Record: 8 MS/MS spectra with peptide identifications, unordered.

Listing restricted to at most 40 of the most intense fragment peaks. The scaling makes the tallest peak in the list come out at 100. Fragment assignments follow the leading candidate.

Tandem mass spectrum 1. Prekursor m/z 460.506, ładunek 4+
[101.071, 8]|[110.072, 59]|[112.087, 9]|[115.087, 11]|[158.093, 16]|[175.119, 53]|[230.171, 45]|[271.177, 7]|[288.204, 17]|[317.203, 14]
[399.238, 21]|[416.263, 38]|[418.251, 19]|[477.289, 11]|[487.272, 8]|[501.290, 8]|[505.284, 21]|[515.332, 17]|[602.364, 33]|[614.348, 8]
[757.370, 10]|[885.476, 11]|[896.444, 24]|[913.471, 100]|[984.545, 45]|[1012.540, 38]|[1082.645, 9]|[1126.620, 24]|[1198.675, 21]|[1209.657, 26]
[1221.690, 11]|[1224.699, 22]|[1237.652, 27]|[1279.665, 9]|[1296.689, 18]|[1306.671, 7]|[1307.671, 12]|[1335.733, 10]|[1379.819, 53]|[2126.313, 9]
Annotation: y1 175.12, y2 288.20, y3 416.26, y4 515.33, y5 602.36, y9 1082.65, b1 317.20, b2 418.25, b3 505.28, b5 757.37, b6 913.47, b7 1012.54, b9 1237.65, y1-NH3 158.09, y2-NH3 271.18, y3-NH3 399.24, b3-H2O 487.27, b6-NH3 896.44, b10-H2O 1306.67, a3 477.29, a6 885.48, a7 984.55, a9 1209.66, immonium Q 101.07, immonium H 110.07, immonium R-NH3 112.09, tag ion 230.17
Best candidate: [TMT6plex]-STSHDRVPQSVQIR
Certainty: 99%

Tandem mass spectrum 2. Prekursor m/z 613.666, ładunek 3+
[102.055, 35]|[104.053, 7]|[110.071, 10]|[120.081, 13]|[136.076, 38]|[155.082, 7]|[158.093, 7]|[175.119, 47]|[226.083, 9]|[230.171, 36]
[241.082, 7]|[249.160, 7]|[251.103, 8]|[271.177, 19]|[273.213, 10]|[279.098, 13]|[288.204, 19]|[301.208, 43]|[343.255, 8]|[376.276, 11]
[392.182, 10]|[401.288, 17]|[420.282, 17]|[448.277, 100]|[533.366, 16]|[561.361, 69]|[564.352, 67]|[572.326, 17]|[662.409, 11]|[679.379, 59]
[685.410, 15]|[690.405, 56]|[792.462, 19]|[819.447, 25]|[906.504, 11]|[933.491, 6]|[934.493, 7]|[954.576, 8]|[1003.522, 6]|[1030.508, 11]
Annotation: y1 175.12, y2 288.20, y3 401.29, y4 564.35, y5 679.38, y6 792.46, y7 906.50, b1 301.21, b2 448.28, b3 561.36, b4 690.41, b5 819.45, b6 933.49, y1-NH3 158.09, y2-NH3 271.18, y8-NH3 1003.52, b7-NH3 1030.51, a1 273.21, a2 420.28, a3 533.37, a4 662.41, internal-DY-CO 251.10, internal-DY 279.10, internal-LDY 392.18, immonium E 102.06, immonium F 120.08, immonium Y 136.08, tag ion 230.17, b6 isotope 934.49
Best candidate: [TMT6plex]-AFLEENNLDYIIR
Certainty: 99%

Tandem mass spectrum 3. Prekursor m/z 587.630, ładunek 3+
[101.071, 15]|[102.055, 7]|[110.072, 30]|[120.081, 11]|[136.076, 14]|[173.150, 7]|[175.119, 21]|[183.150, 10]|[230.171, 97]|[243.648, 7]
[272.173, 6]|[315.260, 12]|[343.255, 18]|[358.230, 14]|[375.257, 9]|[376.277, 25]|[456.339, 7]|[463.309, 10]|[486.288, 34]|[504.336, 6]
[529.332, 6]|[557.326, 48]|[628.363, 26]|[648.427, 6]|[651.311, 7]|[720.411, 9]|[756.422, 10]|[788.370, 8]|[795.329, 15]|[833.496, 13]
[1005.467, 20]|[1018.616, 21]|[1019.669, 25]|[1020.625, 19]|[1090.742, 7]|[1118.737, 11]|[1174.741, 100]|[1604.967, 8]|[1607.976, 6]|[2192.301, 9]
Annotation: y7 795.33, y9 1005.47, b1 358.23, b2 486.29, b3 557.33, b4 628.36, b5 756.42, a3 529.33, immonium Q 101.07, immonium E 102.06, immonium F 120.08, tag ion 230.17
Best candidate: [TMT6plex]-QQAAQPLGERDGDF
Certainty: 90%

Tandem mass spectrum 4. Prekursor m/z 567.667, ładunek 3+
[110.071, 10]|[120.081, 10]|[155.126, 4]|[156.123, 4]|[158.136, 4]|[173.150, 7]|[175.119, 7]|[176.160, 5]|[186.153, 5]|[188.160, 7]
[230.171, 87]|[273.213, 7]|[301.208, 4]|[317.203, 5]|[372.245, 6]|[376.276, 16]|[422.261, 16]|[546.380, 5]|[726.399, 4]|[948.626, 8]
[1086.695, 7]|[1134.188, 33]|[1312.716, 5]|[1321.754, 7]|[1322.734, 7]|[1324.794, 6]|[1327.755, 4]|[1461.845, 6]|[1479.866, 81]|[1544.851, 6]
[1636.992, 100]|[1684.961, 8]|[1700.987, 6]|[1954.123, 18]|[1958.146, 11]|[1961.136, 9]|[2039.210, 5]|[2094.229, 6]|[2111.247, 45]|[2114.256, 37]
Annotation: y1 376.28, y3 546.38, y7 1324.79, precursor 1700.99, tag ion 230.17
Best candidate: [TMT6plex]-M[Oxidation]YK[TMT6plex]EEGLK[TMT6plex]
Certainty: 90%

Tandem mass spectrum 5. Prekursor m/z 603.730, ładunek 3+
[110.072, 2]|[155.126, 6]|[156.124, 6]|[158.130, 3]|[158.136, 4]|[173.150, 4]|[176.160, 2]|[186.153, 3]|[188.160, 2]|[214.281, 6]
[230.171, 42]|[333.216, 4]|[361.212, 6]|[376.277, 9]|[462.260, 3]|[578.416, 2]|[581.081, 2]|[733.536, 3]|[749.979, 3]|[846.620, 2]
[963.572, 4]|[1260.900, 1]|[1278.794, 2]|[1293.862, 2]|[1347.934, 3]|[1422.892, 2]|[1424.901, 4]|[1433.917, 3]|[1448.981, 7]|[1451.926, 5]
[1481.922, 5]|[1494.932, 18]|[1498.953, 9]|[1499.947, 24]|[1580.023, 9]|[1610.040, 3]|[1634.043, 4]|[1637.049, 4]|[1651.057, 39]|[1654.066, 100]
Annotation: y1 376.28, y2 733.54, y3 846.62, y5 1260.90, y6 1347.93, y7 1448.98, b1 361.21, b2 462.26, b5 963.57, b7 1433.92, a1 333.22, tag ion 230.17
Best candidate: [TMT6plex]-MTSGK[TMT6plex]IK[TMT6plex]K[TMT6plex]
Certainty: 90%

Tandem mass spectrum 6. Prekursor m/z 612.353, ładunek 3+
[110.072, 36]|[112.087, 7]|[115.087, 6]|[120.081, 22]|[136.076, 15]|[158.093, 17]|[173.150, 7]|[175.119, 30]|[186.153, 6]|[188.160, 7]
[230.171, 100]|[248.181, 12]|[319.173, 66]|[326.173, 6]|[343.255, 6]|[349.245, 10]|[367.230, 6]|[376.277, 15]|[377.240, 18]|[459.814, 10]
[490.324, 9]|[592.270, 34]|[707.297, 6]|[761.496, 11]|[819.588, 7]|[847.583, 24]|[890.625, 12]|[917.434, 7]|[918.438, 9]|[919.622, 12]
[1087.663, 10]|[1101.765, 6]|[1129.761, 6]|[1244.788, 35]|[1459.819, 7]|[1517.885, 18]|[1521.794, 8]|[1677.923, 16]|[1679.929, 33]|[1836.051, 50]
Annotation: y1 175.12, y3 319.17, y6 592.27, y7 707.30, y9 917.43, b1 377.24, b2 490.32, b3 847.58, b4++ 459.81, y1-NH3 158.09, a1 349.25, a3 819.59, internal-PLD 326.17, immonium R-NH3 112.09, immonium F 120.08, tag ion 230.17
Best candidate: [TMT6plex]-FLK[TMT6plex]APLDASDSGR
Certainty: 99%

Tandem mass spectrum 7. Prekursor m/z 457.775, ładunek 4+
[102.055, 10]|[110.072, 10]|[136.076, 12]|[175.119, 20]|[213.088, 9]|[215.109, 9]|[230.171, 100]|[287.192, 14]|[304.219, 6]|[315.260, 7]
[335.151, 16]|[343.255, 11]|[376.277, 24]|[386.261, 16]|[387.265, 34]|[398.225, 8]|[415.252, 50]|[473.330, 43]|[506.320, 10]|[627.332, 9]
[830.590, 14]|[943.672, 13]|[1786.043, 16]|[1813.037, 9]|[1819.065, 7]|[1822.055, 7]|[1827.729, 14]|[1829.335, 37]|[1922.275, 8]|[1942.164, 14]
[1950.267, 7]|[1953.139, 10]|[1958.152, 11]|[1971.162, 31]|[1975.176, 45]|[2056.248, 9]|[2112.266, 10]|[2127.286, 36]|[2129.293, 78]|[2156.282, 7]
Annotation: y1 376.28, y2 473.33, y3 830.59, y4 943.67, b1 287.19, b2 415.25, b4 627.33, b2-NH3 398.23, immonium E 102.06, tag ion 230.17
Best candidate: [TMT6plex]-GQPDEELK[TMT6plex]PK[TMT6plex]
Certainty: 99%

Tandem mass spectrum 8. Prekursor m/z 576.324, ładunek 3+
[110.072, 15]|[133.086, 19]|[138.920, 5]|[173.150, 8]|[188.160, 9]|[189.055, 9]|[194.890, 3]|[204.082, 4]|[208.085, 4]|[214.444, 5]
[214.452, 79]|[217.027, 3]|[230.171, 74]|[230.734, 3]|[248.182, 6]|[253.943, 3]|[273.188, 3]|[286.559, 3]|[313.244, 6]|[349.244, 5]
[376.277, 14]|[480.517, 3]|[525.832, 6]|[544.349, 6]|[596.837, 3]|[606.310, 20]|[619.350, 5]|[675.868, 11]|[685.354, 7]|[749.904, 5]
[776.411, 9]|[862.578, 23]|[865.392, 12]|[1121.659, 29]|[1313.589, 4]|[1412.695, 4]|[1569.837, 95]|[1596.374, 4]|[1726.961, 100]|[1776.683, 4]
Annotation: y1 376.28, y3 862.58, y6 1121.66, y8++ 675.87, b3 606.31, b6 865.39, a1 349.24, precursor 1726.96, tag ion 230.17
Best candidate: [TMT6plex]-FNDGSDEK[TMT6plex]K[TMT6plex]
Certainty: 98%

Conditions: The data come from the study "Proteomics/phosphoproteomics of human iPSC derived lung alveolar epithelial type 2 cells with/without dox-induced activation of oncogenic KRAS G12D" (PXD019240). The sample under study is from Homo sapiens. Proteolysis was carried out with trypsin. The instrument was Q Exactive HF-X. Multiply charged fragments may be listed at their singly charged m/z, since the data were charge-deconvoluted.